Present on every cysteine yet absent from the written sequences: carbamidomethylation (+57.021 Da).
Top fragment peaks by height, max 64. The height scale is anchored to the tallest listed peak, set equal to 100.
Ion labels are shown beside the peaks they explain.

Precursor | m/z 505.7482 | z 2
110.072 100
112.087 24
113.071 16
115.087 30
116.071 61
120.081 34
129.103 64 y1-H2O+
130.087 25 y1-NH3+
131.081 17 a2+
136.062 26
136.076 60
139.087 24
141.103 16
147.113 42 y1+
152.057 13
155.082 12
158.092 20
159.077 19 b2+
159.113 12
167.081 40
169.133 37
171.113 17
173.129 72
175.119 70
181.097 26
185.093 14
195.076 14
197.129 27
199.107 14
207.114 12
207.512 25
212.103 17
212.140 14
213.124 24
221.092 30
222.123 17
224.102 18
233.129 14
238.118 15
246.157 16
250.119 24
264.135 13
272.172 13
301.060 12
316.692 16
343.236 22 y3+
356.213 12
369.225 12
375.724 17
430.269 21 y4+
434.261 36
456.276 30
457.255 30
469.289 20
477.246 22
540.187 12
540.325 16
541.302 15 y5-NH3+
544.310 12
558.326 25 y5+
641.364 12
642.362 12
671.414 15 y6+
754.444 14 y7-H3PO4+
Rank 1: AST(+79.97)IQSPVK
Assignment confidence: good
Mods: phosphorylation on T3; Chemical formula: C40H72N11O17P; Calculated monoisotopic mass: 1009.4845 Da; Precursor error: -2.6 ppm; Protein match: VPS9 domain-containing protein (NCU06435, U9W2R8); Residues: 39-47; Order taken from the database: A1-S2, P7-V8

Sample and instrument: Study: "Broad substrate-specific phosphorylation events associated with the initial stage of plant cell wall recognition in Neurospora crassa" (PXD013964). The sample was taken from Neurospora crassa. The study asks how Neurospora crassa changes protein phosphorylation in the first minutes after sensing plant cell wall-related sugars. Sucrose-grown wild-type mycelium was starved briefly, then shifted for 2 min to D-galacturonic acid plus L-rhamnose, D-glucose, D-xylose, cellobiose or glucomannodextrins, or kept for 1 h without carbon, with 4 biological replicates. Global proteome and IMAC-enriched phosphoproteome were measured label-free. The enzyme used for digestion was trypsin. Tandem mass spectra were obtained on Q Exactive.